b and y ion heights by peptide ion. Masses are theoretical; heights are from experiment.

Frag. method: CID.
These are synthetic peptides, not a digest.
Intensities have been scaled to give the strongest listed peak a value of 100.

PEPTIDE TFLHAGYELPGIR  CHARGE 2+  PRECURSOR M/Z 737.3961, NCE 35
249.123 4 b2
345.224 2 y3
362.207 2 b3
424.237 1 y7 2+
442.277 31 y4
452.748 2 y8 2+
499.266 20 b4
555.361 25 y5
556.796 67 y10 2+
565.287 1 b10 2+
570.303 38 b5
613.338 42 y11 2+
627.325 9 b6
650.340 2 b12 2+
684.404 20 y6
686.872 4 y12 2+
790.388 10 b7
847.467 16 y7
904.489 100 y8
919.431 18 b8
975.526 84 y9
1032.515 29 b9
1112.585 21 y10
1129.568 1 b10
1225.669 4 y11
1299.673 6 b12

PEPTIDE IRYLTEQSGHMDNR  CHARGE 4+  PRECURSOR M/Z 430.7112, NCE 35
175.119 3 y1
217.132 2 b3 2+
268.118 3 y4 2+
270.192 7 b2
272.785 2 y7 3+
273.674 7 b4 2+
289.162 18 y2
315.472 27 y8 3+
324.197 32 b5 2+
336.648 7 y5 2+
358.486 17 y9 3+
365.158 35 y6 2+
388.719 47 b6 2+
392.168 15 y10 3+
395.872 3 b10 3+
404.189 7 y3
408.674 82 y7 2+
452.748 10 b7 2+
472.704 100 y8 2+
477.894 7 b12 3+
484.217 5 y12 3+
496.264 40 b8 2+
515.909 5 b13 3+
524.775 12 b9 2+
535.229 8 y4
536.251 10 y13 3+
537.225 75 y9 2+
546.340 20 b4
587.749 27 y10 2+
647.388 15 b5
658.824 2 b11 2+
776.430 5 b6

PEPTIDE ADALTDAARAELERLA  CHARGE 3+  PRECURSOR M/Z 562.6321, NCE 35
187.071 4 b2
258.108 11 b3
301.187 1 y5 2+
359.240 3 y3
371.193 9 b4
443.225 4 b9 2+
472.240 5 b5
478.743 2 b10 2+
479.277 10 y8 2+
488.283 9 y4
514.796 10 y9 2+
543.265 11 b11 2+
587.267 2 b6
599.807 12 b12 2+
601.367 14 y5
607.828 22 y11 2+
658.304 100 b7
664.328 4 b13 2+
714.894 41 y13 2+
729.341 2 b8
730.409 3 y6
742.379 7 b14 2+
750.412 32 y14 2+
798.921 14 b15 2+
801.446 4 y7
807.926 6 y15 2+
1085.522 1 b11

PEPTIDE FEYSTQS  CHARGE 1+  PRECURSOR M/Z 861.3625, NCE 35
277.118 10 b2
335.156 7 y3
422.188 9 y4
440.182 17 b3
527.214 10 b4
585.251 44 y5
628.261 23 b5
714.294 4 y6
756.320 100 b6

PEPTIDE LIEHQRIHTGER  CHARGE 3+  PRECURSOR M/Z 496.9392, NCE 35
175.119 4 y1
227.175 7 b2
356.218 2 b3
361.183 2 y3
389.222 4 b6 2+
434.741 7 y7 2+
445.764 4 b7 2+
462.231 11 y4
514.293 4 b8 2+
564.817 2 b9 2+
567.300 33 y9 2+
599.290 6 y5
621.336 3 b5
631.821 100 y10 2+
657.849 9 b11 2+
688.363 10 y11 2+
712.374 2 y6
890.521 1 b7